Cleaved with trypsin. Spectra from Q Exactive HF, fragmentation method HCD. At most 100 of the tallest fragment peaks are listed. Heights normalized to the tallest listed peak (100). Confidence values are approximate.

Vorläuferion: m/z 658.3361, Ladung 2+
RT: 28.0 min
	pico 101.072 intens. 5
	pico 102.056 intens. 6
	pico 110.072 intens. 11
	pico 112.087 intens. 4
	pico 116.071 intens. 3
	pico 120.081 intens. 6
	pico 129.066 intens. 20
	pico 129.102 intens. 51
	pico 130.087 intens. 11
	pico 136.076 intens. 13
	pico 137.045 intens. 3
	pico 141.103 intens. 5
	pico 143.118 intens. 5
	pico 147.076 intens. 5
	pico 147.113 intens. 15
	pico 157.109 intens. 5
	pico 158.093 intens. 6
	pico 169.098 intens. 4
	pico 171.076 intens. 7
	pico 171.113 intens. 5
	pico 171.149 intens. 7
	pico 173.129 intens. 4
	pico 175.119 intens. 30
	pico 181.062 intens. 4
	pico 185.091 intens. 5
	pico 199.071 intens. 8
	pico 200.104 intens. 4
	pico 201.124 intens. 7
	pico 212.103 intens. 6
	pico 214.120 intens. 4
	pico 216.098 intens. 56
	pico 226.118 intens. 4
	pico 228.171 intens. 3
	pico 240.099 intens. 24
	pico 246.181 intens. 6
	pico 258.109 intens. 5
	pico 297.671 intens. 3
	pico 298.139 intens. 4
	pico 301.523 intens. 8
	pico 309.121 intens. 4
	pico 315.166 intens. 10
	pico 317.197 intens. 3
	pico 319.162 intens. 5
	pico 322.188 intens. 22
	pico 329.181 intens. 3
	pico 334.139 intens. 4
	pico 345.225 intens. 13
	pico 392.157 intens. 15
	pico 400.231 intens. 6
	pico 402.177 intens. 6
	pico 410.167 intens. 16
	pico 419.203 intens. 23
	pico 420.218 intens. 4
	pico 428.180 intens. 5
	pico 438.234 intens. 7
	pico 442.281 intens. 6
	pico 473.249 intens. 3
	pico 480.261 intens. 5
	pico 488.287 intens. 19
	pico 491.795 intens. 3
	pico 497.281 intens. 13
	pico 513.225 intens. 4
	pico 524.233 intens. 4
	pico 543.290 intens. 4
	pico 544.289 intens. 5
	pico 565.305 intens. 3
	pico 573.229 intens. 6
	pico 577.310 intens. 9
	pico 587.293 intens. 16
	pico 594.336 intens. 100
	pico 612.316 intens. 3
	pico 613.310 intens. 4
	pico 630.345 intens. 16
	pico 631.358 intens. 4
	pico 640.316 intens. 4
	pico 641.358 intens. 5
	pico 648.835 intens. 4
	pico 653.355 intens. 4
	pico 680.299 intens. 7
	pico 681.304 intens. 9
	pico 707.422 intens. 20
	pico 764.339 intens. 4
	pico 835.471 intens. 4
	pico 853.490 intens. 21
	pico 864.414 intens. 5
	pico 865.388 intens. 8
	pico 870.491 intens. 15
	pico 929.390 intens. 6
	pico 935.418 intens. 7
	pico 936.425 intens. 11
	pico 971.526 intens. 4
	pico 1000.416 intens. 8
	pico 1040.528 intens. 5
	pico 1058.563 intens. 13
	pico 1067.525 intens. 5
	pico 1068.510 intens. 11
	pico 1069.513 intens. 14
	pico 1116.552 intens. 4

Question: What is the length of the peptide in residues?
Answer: Residue count: 11.

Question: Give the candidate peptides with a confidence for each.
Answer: EQSTYLPPPQR - 99%

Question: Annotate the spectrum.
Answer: 101.072 -> immonium Q | 102.056 -> a(1) | 112.087 -> immonium R-NH3 | 136.076 -> immonium Y | 157.109 -> y(1)-H2O | 158.093 -> y(1)-NH3 | 175.119 -> y(1) | 240.099 -> b(2)-H2O | 258.109 -> b(2) | 297.671 -> y(5)^2+ | 400.231 -> y(3) | 428.180 -> b(4)-H2O | 480.261 -> y(4)-NH3 | 497.281 -> y(4) | 577.310 -> y(5)-NH3 | 594.336 -> y(5) | 707.422 -> y(6) | 870.491 -> y(7) | 971.526 -> y(8) | 1058.563 -> y(9)

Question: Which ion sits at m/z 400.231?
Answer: Assignment for m/z 400.231: y(3), i.e. the last 3 residues (PQR), charge 1+.